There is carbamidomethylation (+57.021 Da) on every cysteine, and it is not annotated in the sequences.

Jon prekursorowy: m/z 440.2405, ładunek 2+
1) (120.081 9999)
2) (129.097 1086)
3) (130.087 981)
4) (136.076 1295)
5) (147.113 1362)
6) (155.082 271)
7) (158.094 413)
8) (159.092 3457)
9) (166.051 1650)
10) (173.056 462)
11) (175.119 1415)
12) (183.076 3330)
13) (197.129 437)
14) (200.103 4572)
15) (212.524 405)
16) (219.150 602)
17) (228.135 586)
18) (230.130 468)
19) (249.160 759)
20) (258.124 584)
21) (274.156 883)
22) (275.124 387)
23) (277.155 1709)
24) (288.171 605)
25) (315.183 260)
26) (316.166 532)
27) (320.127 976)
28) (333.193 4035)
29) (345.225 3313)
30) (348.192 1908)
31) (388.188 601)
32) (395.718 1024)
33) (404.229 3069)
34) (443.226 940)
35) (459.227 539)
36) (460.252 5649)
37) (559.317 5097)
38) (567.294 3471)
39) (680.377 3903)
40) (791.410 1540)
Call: AQIYAWK (99%)
Formula: C43H62N10O10; Error: +1.6 ppm; Matched intensity: 51%; Bonds covered: 5 of 6; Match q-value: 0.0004; Precursor neutral mass: 878.466 Da
Peak annotations:
y1-NH3	130.087
immonium Y	136.076
y1	147.113
immonium W	159.092
b2-NH3	183.076
b2	200.103
int AW-CO	230.130
int IY-CO	249.160
int AW	258.124
int IY	277.155
y2-H2O	315.183
y2-NH3	316.166
y2	333.193
int IYA	348.192
y3	404.229
b4-NH3	459.227
y4	567.294
y5	680.377
y6-NH3	791.410

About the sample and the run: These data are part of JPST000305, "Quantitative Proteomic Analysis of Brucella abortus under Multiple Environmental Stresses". Sample: Brucella abortus. Sample details: strain: 104-M; material: cells. Digestion enzyme: trypsin. The measurements were made on Q Exactive.